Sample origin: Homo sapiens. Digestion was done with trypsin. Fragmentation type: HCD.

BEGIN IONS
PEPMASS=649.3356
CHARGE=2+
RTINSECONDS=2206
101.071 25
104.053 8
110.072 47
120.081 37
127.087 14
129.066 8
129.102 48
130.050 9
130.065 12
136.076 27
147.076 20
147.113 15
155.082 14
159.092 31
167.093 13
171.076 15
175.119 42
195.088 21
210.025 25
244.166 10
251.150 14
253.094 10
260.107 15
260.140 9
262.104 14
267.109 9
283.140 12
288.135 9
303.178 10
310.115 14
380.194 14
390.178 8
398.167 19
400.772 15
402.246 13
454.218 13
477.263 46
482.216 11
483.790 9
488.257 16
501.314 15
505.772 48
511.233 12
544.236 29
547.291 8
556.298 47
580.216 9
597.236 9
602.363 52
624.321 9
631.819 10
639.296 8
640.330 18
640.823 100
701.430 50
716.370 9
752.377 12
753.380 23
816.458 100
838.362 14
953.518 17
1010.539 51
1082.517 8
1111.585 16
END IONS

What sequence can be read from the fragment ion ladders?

With a charge of 2+, the precursor at m/z 649.3356 amounts to 1296.657 Da as a neutral molecule.

y ladder, starting at 19.018 for water plus a proton, read from the C-terminus:
y1 175.119: +156.101 = R
y2 303.178: +128.059 = Q
y3 402.246: +99.068 = V
y4 501.314: +99.068 = V
y5 602.363: +101.049 = T
y6 701.430: +99.067 = V
y7 816.458: +115.028 = a gap consistent with D
y8 953.518: +137.060 = H
y9 1010.539: +57.021 = G
y10 1111.585: +101.046 = T
Step from the final y ion to the whole peptide (MH+): 186.08 = W

Reading the b ions from the N-terminus, with a proton (1.007) as the start:
b2 288.135: +287.128 = a gap that fits M + R, or T + W (order open)
b4 482.216: +194.081 = a gap that fits G + H (order open)
b5 597.236: +115.020 = a gap consistent with D

Result: WTGH(115.020 Da)VTVVQR, incomplete where a mass is shown.

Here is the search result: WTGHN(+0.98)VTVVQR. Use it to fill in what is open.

115.020 = N(+0.98) (calculated 115.027)
Calculated mass 1296.657 Da; observed 1296.657 Da.

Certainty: 99%
Matched peaks: 175.119: y1+, 303.178: y2+, 402.246: y3+, 501.314: y4+, 602.363: y5+, 701.430: y6+, 816.458: y7+, 953.518: y8+, 477.263: y8++, 1010.539: y9+, 505.772: y9++, 1111.585: y10+, 556.298: y10++, 288.135: b2+, 482.216: b4+, 597.236: b5+, 547.291: y10-H2O++, 580.216: b5-NH3+, 390.178: b7-H2O++, 260.140: a2+, 454.218: a4+, 640.330: p-H2O++, 640.823: p-NH3++, 167.093: internal-GH-CO, 195.088: internal-GH, 253.094: internal-HN(+0.98), 310.115: internal-GHN(+0.98), 101.071: immonium Q, 110.072: immonium H, 159.092: immonium W